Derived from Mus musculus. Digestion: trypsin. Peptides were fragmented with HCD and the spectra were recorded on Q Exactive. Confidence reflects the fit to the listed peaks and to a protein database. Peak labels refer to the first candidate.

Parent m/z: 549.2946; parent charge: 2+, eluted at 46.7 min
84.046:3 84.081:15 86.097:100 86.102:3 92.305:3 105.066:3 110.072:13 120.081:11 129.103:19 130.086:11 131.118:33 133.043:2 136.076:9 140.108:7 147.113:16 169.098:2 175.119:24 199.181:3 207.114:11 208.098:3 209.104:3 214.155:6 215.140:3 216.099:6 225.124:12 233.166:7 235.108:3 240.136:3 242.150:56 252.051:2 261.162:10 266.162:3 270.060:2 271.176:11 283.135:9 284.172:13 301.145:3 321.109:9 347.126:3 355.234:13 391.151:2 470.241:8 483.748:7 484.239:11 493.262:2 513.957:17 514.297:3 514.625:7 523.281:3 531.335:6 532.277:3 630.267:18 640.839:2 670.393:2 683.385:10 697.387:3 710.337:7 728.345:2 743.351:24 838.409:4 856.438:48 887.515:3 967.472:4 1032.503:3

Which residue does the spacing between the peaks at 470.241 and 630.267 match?
A difference of 160.026 is observed; it matches cysteine (C) with carbamidomethylation, residue mass 160.031.

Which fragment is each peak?
Imm-L/I = 86.10, b2 = 242.15, y7 = 856.44, y6 = 743.35, y1-H2O = 129.10, y5 = 630.27, y1 = 147.11, Imm-K-NH3 = 84.08, b3 = 355.23, Imm-H = 110.07, y2 = 284.17, b2-NH3 = 225.12, y1-NH3 = 130.09, y8-NH3^2 = 484.24, y4 = 470.24, y8-H2O^2 = 483.75, a2 = 214.16, y8-NH3 = 967.47, Imm-E-H2O = 84.05, y2-H2O = 266.16, Imm-C(cam) = 133.04

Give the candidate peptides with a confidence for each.
* LQLLC[Carbamidomethyl]GEHK (confident, 99%)

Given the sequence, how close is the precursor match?
Compared with the calculated m/z (549.2922), the error amounts to +4.3 ppm.

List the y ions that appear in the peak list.
y1, y2, y4, y5, y6 and y7.

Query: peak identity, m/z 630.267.
m/z 630.267 represents y5, namely the last 5 residues (CGEHK), charge 1+.

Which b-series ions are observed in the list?
b2 and b3.